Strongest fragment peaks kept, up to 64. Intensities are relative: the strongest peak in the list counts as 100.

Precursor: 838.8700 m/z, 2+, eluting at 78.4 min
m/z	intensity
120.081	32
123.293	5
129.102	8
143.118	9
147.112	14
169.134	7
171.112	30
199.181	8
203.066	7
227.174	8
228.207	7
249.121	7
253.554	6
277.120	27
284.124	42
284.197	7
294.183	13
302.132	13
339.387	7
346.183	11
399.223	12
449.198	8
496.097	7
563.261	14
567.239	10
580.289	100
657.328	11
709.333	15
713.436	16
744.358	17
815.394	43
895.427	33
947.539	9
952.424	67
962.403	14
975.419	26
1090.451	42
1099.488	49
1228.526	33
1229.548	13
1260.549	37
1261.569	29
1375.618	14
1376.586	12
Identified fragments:
y3	346.183
y5	580.289
y6	709.333
y7	895.427
y8	952.424
y9	1099.488
y10	1228.526
y11	1375.618
b2	203.066
b3	302.132
b4	449.198
y5-NH3	563.261
b3-H2O	284.124
Imm-F	120.081
Sequences that fit:
#1 DSVFEFGWEPHGNR - 0.90
Modified residues: none
Formula: C76H101N21O23
Calculated mass: 1675.7379 Da
Precursor error: -7.4 ppm
Intensity explained: 49%
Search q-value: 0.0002
Species: Saccharomyces cerevisiae
Order not fixed by the main ion series: D1-S2, P10-H11, G12-R14

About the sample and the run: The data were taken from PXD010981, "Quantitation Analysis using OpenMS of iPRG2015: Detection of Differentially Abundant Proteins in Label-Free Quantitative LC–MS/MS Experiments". Sample source (organism): Saccharomyces cerevisiae. Sample details: strain: S288c (ATCC 204508); material: tryptic digest of whole cells with spiked-in protein digests; spike-in mixture: sample 1. The proteins underwent trypsin digestion. MS/MS on Q Exactive, fragmentation by HCD.